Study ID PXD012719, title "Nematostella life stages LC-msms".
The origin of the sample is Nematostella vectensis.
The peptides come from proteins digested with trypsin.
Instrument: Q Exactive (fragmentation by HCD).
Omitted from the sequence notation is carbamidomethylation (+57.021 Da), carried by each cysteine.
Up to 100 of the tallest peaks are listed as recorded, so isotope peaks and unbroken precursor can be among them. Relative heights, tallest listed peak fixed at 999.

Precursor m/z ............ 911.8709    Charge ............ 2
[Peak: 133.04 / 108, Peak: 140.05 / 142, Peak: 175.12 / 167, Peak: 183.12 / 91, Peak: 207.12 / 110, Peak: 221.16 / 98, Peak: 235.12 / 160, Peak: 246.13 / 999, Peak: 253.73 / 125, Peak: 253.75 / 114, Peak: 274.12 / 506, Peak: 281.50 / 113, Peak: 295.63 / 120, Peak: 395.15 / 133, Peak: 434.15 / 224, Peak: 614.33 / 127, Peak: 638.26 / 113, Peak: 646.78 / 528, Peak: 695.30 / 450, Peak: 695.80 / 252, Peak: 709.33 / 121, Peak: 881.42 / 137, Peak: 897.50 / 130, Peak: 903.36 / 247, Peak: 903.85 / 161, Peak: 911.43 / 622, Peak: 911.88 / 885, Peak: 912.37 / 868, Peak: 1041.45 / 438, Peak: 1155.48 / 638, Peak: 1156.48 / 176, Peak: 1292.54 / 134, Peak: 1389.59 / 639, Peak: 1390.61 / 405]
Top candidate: CICPHNCATYENQR
Chance of being right: 99%
Not ruled out: none
Chemical formula: C72H111N25O25S3
Monoisotopic mass: 1821.7345 Da
Precursor error: -4.0 ppm
Intensity explained: 80%
Backbone bonds with an ion: 8 of 13
Neutral mass: 1821.727 Da
Marked peaks: 133.04: a1, 175.12: y1, 207.12: internal PH-CO, 235.12: internal PH, 246.13: a2, 274.12: b2, 395.15: internal CPH, 434.15: b3, 638.26: y10-NH3++, 646.78: y10++, 695.30: y11++, 695.80: y11++ isotope, 709.33: y5, 881.42: y7, 903.36: prec-NH3++, 911.88: prec++, 912.37: prec++ isotope, 1041.45: y8, 1155.48: y9, 1292.54: y10, 1389.59: y11, 1390.61: y11 isotope